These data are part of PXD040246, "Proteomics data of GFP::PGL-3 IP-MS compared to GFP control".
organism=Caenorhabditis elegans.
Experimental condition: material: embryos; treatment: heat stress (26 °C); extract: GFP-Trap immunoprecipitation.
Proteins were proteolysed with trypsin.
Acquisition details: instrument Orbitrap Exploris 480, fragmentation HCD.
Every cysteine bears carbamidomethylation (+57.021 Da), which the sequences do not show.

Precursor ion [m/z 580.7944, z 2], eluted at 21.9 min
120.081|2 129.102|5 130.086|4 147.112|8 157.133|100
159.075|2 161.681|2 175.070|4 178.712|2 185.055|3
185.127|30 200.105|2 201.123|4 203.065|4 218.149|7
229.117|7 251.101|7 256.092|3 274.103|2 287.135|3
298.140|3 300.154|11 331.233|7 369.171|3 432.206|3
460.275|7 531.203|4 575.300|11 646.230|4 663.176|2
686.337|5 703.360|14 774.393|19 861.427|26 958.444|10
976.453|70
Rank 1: ALDSAQDELAK - 0.99
Monoisotopic mass: 1159.5721 Da
Error: +1.9 ppm
Intensity explained: 92%
Backbone bonds with an ion: 9 of 10
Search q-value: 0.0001
From protein: Lamin-1 (lmn-1, Q21443)
Protein's organism: Caenorhabditis elegans
Measured neutral mass: 1159.574 Da
Order taken from the database: A1-L2
Fragment ions:
147.112 → y(1)
218.149 → y(2)
331.233 → y(3)
460.275 → y(4)
575.300 → y(5)
703.360 → y(6)
774.393 → y(7)
861.427 → y(8)
976.453 → y(9)
185.127 → b(2)
300.154 → b(3)
129.102 → y(1)-H2O
130.086 → y(1)-NH3
201.123 → y(2)-NH3
686.337 → y(6)-NH3
958.444 → y(9)-H2O
369.171 → b(4)-H2O
157.133 → a(2)
159.075 → internal SA
175.070 → internal DS-CO
185.055 → internal DS-H2O
203.065 → internal DS
229.117 → internal LD
256.092 → internal DSA-H2O
274.103 → internal DSA
287.135 → internal SAQ